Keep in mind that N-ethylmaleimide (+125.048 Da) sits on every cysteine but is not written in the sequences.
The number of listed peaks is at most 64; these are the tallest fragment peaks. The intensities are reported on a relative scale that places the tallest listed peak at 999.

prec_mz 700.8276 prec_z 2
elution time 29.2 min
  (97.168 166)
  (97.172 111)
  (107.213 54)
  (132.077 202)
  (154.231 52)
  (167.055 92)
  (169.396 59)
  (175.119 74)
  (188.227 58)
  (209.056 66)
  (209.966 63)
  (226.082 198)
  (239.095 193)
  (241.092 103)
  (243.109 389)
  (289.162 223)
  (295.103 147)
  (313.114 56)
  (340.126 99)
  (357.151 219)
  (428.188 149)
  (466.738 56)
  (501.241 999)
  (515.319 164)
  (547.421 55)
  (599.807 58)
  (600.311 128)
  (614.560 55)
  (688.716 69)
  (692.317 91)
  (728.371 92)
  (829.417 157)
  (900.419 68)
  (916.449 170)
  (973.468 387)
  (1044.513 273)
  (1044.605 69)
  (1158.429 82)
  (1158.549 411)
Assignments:
| m/z | ion |
|---|---|
| 175.119 | y1 |
| 226.082 | b2-NH3 |
| 243.109 | b2 |
| 289.162 | y2 |
| 340.126 | b3-NH3 |
| 357.151 | b3 |
| 428.188 | b4 |
| 501.241 | y4 |
| 600.311 | y5 |
| 692.317 | precursor-NH3^2+ |
| 728.371 | y6 |
| 829.417 | y7 |
| 900.419 | b9 |
| 916.449 | y8 |
| 973.468 | y9 |
| 1044.513 | y10 |
| 1158.549 | y11 |
Best hit: NQNAGSTQVPDNR (0.99)
Intensity explained: 67%
Species: Drosophila melanogaster
Neutral mass: 1399.641 Da
Residues the ladder does not order: N1-Q2, P10-D11

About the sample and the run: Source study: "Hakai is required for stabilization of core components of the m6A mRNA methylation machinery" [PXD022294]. Organism(s): Drosophila melanogaster. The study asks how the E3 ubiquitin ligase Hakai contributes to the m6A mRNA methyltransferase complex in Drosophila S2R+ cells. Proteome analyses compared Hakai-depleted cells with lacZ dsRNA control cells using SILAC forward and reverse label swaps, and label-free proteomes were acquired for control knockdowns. The sample: strain: S2R+; material: cells; genotype: control knockdown (lacZ dsRNA). The digesting enzyme was trypsin. The fragmentation method was HCD, and the measurements were made on Q Exactive Plus.